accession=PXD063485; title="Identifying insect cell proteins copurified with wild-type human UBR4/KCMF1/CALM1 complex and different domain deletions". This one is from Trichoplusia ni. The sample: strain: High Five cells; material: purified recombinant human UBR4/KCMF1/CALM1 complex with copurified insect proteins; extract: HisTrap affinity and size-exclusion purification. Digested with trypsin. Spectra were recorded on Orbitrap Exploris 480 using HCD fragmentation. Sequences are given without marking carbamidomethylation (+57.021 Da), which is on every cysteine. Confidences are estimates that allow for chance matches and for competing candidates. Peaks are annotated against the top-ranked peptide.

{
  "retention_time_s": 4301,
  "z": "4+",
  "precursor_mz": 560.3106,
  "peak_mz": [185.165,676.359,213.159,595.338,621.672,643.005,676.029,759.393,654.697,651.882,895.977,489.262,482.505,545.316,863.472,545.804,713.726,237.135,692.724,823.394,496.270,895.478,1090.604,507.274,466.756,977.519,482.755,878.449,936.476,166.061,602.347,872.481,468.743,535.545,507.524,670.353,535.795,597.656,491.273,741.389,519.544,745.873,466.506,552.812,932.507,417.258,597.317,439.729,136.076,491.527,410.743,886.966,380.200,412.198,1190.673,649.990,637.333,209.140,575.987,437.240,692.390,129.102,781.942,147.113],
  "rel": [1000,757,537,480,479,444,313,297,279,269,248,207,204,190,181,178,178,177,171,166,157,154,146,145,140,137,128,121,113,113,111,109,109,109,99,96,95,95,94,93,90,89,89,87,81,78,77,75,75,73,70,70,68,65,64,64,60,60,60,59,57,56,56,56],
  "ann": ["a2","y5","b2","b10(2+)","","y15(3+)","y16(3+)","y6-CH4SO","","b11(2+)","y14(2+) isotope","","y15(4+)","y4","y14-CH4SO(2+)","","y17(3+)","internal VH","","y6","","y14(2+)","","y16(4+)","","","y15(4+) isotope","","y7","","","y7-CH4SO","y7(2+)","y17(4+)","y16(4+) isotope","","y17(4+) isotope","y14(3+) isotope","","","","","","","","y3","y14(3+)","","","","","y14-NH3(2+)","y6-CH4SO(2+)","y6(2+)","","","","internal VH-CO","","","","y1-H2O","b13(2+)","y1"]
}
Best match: VLVHNVRELEILM[Oxidation]MQNRK
Probability: 0.98
Alternatives: nothing close
Modified residues: oxidation on M13
Formula: C96H168N30O27S2
Monoisotopic mass: 2237.2137 Da
Bond coverage: 11 of 17
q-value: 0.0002
Protein match: 60S ribosomal protein L32 (LOC113505587, A0A7E5WVI9)
Location: 76-93
Precursor neutral mass: 2237.213 Da